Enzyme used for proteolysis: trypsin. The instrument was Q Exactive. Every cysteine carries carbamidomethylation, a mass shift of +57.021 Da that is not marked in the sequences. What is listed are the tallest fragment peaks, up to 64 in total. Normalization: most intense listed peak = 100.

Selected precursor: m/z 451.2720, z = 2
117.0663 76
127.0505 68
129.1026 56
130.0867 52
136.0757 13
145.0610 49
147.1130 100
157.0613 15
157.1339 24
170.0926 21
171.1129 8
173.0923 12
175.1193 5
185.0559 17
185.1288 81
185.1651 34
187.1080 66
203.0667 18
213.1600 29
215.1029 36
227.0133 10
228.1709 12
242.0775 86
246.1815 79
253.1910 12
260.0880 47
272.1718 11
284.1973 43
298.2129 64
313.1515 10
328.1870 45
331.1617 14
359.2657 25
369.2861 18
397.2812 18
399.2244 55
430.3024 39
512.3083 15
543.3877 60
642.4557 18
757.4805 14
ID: GSDVLALVK 99%
Formula: C40H72N10O13
Mass error: +1.6 ppm
Intensity explained: 89%
Bonds covered: 7 of 8
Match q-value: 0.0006
Marked peaks:
  117.0663 a(2)
  127.0505 b(2)-H2O
  129.1026 y(1)-H2O
  130.0867 y(1)-NH3
  145.0610 b(2)
  147.1130 y(1)
  157.1339 LA-CO internal
  185.0559 SD-H2O internal
  185.1288 LA internal
  185.1651 VL-CO internal
  187.1080 DV-CO internal
  203.0667 SD internal
  213.1600 VL internal
  215.1029 DV internal
  228.1709 y(2)-H2O
  242.0775 b(3)-H2O
  246.1815 y(2)
  260.0880 b(3)
  284.1973 VLA internal
  298.2129 LAL internal
  328.1870 DVL internal
  359.2657 y(3)
  397.2812 VLAL internal
  399.2244 DVLA internal
  430.3024 y(4)
  543.3877 y(5)
  642.4557 y(6)
  757.4805 y(7)